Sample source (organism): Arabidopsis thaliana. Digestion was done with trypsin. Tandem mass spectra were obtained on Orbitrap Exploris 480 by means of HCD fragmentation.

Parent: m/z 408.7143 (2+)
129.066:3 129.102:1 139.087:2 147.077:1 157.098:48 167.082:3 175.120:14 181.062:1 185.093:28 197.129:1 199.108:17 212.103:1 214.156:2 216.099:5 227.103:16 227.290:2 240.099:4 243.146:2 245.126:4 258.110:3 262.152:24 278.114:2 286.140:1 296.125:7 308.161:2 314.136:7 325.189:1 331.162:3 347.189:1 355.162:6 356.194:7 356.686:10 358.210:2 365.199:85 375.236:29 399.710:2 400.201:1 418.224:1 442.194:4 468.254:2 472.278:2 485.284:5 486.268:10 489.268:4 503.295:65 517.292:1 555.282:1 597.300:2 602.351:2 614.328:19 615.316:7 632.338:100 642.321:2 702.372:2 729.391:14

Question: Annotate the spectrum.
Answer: 632.34: y_5+, 365.20: y_6++, 503.30: y_4+, 157.10: a_2+, 375.24: y_3+, 185.09: b_2+, 262.15: y_2+, 614.33: y_5-H2O+, 199.11: PE-CO internal, 227.10: PE internal, 175.12: y_1+, 729.39: y_6+, 486.27: y_4-NH3+, 356.69: y_6-NH3++, 296.13: b_3-H2O+, 314.14: b_3+, 356.19: y_6-H2O++, 615.32: y_5-NH3+, 355.16: PEQ internal, 485.28: y_4-H2O+, 245.13: y_2-NH3+, 240.10: EQ-H2O internal, 442.19: b_4+, 167.08: b_2-H2O+, 258.11: EQ internal, 358.21: y_3-NH3+, 308.16: y_5-NH3++, 399.71: parent-H2O++, 243.15: y_4-H2O++, 555.28: b_5+, 286.14: a_3+, 400.20: parent-NH3++

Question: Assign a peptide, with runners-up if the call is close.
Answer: SPEQISR (99%)

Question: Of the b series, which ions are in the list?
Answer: b2, b3, b4 and b5.

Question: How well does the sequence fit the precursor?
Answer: Error in ppm: +0.4 (calculated m/z 408.7141).

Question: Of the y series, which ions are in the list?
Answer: y1, y2, y3, y4, y5 and y6.